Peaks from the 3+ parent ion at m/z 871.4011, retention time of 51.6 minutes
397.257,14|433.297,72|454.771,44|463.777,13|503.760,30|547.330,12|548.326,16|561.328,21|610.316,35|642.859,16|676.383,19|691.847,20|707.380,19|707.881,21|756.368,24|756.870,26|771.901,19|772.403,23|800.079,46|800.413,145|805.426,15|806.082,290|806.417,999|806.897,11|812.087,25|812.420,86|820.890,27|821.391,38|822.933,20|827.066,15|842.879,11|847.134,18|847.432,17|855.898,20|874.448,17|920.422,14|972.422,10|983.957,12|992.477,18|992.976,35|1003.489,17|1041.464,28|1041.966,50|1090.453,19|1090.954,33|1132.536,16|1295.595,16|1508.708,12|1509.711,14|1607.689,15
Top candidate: (+229.16)-K(+229.16)HS(+79.97)DNVYEES(+79.97)EQDGK(+229.16) (99%)
Formula: C96[13C]12H171N24[15N]3O43P2; Monoisotopic mass: 2611.1813 Da; Precursor mass error: +0.1 ppm; Explained intensity: 28%; Protein match: Uncharacterized protein (PF3D7_0212500, O96205); Position in protein: 43-57; Taxon: Plasmodium falciparum
Ion assignments:
397.257,14 b3-H3PO4++|433.297,72 y2+|454.771,44 b4-H3PO4++|463.777,13 ?|503.760,30 b4++|547.330,12 ?|548.326,16 y3+|561.328,21 b6-H3PO4++|610.316,35 b6++|642.859,16 b7-H3PO4++|676.383,19 y4+|691.847,20 b7++|707.380,19 b8-H3PO4++|707.881,21 b8-H3PO4++ isotope|756.368,24 b8++|756.870,26 b8++ isotope|771.901,19 b9-H3PO4++|772.403,23 b9-H3PO4++ isotope|800.079,46 ?|800.413,145 ?|805.426,15 y5+|806.082,290 ?|806.417,999 ?|806.897,11 ?|812.087,25 ?|812.420,86 ?|820.890,27 b9++|821.391,38 b9++ isotope|822.933,20 ?|827.066,15 ?|842.879,11 ?|847.134,18 ?|847.432,17 ?|855.898,20 ?|874.448,17 ?|920.422,14 ?|972.422,10 y6+|983.957,12 b12-H3PO4++|992.477,18 ?|992.976,35 ?|1003.489,17 y7-H3PO4+|1041.464,28 b13-H3PO4++|1041.966,50 b13-H3PO4++ isotope|1090.453,19 b13++|1090.954,33 b13++ isotope|1132.536,16 y8-H3PO4+|1295.595,16 y9-H3PO4+|1508.708,12 y11-H3PO4+|1509.711,14 y11-H3PO4+ isotope|1607.689,15 ?

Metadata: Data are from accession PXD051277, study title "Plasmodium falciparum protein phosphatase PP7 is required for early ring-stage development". Organism: Plasmodium falciparum 3D7. Conditions of this sample: strain: 3D7 DiCre PP7-HA:loxP; material: schizonts (saponin-lysed parasite pellet); medium: RPMI 1640 with Albumax II in human erythrocytes; extract: SMOAC phosphopeptide enrichment, basic reversed-phase fractionation; tmt channels: vehicle (DMSO) vs rapamycin-induced PP7 disruption, 5 each; fraction: fraction 4. Enzyme used for proteolysis: trypsin. Setup: Orbitrap Eclipse, CID.